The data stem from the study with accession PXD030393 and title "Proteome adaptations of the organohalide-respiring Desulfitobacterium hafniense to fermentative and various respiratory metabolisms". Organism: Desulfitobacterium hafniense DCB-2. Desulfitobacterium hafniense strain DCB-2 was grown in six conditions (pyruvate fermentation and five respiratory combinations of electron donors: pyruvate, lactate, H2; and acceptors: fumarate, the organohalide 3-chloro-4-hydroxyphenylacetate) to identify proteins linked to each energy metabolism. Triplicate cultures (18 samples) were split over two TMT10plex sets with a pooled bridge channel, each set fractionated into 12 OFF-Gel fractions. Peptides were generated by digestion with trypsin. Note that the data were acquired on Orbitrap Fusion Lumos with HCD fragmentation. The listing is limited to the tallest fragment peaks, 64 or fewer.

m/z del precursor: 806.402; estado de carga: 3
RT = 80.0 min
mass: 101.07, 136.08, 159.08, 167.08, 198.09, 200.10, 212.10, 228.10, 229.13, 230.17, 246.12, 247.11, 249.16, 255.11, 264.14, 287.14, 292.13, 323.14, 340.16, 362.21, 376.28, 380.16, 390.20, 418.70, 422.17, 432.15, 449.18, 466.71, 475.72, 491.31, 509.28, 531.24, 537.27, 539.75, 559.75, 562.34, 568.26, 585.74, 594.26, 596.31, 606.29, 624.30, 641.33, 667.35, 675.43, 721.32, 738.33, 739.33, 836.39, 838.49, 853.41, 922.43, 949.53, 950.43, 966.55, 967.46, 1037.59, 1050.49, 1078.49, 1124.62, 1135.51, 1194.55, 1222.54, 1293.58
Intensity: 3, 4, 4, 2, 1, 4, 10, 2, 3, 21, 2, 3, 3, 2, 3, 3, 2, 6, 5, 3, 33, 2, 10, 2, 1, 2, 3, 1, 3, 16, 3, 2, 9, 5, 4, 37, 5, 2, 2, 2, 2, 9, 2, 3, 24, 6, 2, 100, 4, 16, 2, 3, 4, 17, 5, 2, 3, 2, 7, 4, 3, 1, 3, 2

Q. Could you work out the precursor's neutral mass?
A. A neutral mass of 2416.184 Da follows from (m/z − 1.00728) × 3.

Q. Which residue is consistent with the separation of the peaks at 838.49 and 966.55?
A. Taking the difference yields 128.06, in agreement with glutamine (Q), residue mass 128.06.

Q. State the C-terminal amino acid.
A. K = lysine.

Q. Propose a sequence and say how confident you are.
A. [+229.1629]-C[+57.0215]FSDPNQGSASAQYIADK[+229.1629] (very high)

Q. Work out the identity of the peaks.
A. 376.28 = y1 +K[+229.1629] | 491.31 = y2 +D | 562.34 = y3 +A | 675.43 = y4 +I | 838.49 = y5 +Y | 966.55 = y6 +Q | 1037.59 = y7 +A | 1124.62 = y8 +S | 390.20 = b1 +[+229.1629]-C[+57.0215] | 537.27 = b2 +F | 624.30 = b3 +S | 739.33 = b4 +D | 836.39 = b5 +P | 950.43 = b6 +N | 1078.49 = b7 +Q | 1135.51 = b8 +G | 1222.54 = b9 +S | 1293.58 = b10 +A | 949.53 = y6-NH3 | 606.29 = b3-H2O | 721.32 = b4-H2O | 362.21 = a1 | 509.28 = a2 | 596.31 = a3 | 922.43 = a6 | 1050.49 = a7 | 1194.55 = a9 | 159.08 = internal SA | 200.10 = internal AQ | 212.10 = internal PN | 264.14 = internal QY-CO | 287.14 = internal SAQ | 292.13 = internal QY | 340.16 = internal PNQ | 101.07 = Imm-Q | 136.08 = Imm-Y | 230.17 = cleaved tag